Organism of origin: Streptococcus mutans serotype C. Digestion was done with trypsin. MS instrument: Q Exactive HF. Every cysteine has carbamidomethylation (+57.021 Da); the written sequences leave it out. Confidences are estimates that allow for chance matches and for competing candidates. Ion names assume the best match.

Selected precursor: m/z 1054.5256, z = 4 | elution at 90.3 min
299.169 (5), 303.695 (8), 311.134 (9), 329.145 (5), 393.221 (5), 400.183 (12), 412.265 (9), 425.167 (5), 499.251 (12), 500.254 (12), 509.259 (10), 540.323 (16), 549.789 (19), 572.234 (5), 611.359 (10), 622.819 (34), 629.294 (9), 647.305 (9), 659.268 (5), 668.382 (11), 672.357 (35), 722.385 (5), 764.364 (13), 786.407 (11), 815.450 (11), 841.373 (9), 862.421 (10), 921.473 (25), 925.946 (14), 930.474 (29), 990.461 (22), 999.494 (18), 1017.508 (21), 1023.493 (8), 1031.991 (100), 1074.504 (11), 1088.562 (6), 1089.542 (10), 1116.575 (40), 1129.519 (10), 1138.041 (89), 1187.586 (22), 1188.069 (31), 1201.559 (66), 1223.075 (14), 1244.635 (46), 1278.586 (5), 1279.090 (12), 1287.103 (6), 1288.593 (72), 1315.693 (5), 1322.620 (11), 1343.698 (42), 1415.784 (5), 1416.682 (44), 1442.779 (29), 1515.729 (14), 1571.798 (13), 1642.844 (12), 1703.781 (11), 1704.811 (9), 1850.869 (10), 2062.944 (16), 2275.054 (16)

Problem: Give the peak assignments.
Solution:
y3 393.221
y6 764.364
y8 990.461
y10 1201.559
y11 1288.593
y12 1416.682
y13 1515.729
y16^2 925.946
y18^2 1031.991
y20 2275.054
y20^2 1138.041
y22^2 1223.075
y23^2 1287.103
y24^2 1322.620
b4 412.265
b5 540.323
b6 611.359
b7 668.382
b8 815.450
b9 930.474
b10 1017.508
b10^2 509.259
b11 1116.575
b12 1244.635
b12^2 622.819
b13 1343.698
b13^2 672.357
b14 1442.779
b15 1571.798
b15^2 786.407
b16 1642.844
b18^2 921.473
y20-NH3^2 1129.519
y23-NH3^2 1278.586
b10-H2O 999.494
b10-H2O^2 500.254
b11-H2O^2 549.789
int QAV 299.169
int EAQ-H2O 311.134
int EAQ 329.145
int EAQA 400.183
int PDPD 425.167
int PDPDF 572.234
int PDFSTV 647.305
int PDPDFS 659.268
y23-NH3^2 isotope 1279.090

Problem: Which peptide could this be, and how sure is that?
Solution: {"RALAQAGFDSVQVVEAQAVPDPDFSTVKSPNPENQEAFR": "very high, 99%"}

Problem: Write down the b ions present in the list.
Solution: b4, b5, b6, b7, b8, b9, b10, b11, b12, b13, b14, b15, b16 and b18.

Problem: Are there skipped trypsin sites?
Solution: 2 in total, after R1 and K28.